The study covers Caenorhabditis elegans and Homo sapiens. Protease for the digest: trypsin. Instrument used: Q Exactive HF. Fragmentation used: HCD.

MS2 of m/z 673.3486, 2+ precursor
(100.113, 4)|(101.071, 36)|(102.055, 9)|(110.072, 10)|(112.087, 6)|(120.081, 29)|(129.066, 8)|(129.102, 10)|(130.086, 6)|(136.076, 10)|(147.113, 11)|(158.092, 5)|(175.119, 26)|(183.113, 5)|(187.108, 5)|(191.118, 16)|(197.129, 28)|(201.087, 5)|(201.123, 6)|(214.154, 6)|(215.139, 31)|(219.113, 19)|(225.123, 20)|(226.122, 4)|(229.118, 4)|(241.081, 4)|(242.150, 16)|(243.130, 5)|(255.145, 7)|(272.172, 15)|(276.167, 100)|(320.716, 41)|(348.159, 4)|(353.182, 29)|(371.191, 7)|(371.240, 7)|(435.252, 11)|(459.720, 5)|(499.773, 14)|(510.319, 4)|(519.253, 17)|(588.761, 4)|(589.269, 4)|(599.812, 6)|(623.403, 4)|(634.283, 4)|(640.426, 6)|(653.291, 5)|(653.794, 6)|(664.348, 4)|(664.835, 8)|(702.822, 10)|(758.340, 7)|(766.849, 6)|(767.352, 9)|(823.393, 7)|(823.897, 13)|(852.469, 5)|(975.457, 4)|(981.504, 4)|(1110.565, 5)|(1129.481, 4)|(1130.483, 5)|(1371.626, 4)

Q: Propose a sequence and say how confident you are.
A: FAEENDLRVPR
Confidence: near certain, 99%
Next best: n/a

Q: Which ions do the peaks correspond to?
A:
320.716	y5(2+)
120.081	immonium F
175.119	y1
219.113	b2
191.118	a2
272.172	y2
499.773	y8(2+)
435.252	y7(2+)
102.055	immonium E
664.835	prec-NH3(2+)
255.145	y2-NH3
371.240	y3
599.812	y10(2+)
112.087	immonium R-NH3
640.426	y5
1110.565	y9-NH3
852.469	y7-NH3
158.092	y1-NH3
348.159	b3
975.457	b8
510.319	y4-NH3
623.403	y5-NH3
664.348	prec-H2O(2+)
981.504	y8-NH3

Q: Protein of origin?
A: RRM domain-containing protein (hrpf-1, Q9BIB7, Caenorhabditis elegans), residues 206 to 216.